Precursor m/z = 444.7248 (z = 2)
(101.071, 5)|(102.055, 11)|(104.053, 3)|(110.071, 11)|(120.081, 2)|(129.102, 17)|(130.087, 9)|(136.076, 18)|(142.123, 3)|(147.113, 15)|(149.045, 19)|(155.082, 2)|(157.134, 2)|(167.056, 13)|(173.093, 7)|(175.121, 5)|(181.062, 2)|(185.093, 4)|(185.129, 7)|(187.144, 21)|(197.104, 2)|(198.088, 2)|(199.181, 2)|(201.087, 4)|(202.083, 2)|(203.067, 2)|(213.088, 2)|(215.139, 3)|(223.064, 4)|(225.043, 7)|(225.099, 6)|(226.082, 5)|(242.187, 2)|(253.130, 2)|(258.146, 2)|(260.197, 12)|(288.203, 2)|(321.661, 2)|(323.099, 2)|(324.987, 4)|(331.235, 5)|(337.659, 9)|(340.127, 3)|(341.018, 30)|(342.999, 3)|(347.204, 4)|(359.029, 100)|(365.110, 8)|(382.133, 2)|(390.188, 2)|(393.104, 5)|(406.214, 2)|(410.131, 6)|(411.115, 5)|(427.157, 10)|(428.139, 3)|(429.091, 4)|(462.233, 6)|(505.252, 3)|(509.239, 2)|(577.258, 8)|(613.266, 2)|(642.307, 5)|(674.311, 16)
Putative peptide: TLPDDTAR
Est. probability: 90%
Mods: none; Molecular formula: C36H61N11O15; Precursor mass error: +0.2 ppm; Backbone bonds with an ion: 5 of 7; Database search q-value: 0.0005; Protein: Hamartin (A0A8R2M171); Taxon: Bombyx mori; Residues the ladder does not order: T1-L2, T6-A7
Assigned peaks: 175.121: y1; 187.144: a2; 215.139: b2; 337.659: y6++; 347.204: y3; 462.233: y4; 577.258: y5; 674.311: y6

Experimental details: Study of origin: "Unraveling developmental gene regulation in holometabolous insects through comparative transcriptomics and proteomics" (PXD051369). The sample comes from Bombyx mori. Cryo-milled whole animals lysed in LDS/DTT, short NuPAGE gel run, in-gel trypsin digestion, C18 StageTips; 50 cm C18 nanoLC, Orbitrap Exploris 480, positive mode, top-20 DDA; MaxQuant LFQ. Sample details: material: whole animal; time: egg, freshly laid (white); stage: egg. The protein sample was treated with trypsin for digestion. Fragmentation was carried out by HCD, with Orbitrap Exploris 480 as the instrument.